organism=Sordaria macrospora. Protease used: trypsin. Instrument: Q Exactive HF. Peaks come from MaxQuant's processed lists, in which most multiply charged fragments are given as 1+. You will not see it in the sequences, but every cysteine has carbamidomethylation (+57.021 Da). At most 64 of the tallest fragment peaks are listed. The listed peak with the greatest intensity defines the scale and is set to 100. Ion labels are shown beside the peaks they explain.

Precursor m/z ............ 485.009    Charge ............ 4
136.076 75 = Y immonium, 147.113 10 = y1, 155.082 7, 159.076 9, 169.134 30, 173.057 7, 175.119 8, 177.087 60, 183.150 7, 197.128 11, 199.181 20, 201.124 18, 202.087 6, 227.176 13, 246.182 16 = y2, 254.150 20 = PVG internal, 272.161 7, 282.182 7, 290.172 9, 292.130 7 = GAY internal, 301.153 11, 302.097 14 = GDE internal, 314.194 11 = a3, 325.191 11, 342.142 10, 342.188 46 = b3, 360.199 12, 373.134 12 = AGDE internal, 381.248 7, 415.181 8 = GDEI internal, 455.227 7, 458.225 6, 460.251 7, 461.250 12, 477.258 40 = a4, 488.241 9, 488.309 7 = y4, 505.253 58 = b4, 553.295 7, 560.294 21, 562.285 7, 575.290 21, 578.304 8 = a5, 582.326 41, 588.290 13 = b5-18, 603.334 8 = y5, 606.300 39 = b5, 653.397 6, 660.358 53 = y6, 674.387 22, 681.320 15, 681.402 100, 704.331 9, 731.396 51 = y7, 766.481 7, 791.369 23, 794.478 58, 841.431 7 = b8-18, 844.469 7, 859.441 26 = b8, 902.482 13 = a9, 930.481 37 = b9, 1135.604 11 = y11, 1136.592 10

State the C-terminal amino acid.
The residue is lysine (K).

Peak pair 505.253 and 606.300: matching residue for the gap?
Spacing 101.047 -> threonine (T), residue mass 101.048.

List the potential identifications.
RGQYTPVGAYLAGDEIVK
Conf.: high, 99%

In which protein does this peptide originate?
Pyruvate carboxylase (SMACR_05967, A0A8S8ZUM7), residues 74 to 91.

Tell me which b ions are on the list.
b3, b4, b5, b8 and b9.

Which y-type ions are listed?
y1, y2, y4, y5, y6, y7 and y11.

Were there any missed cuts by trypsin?
1: after R1.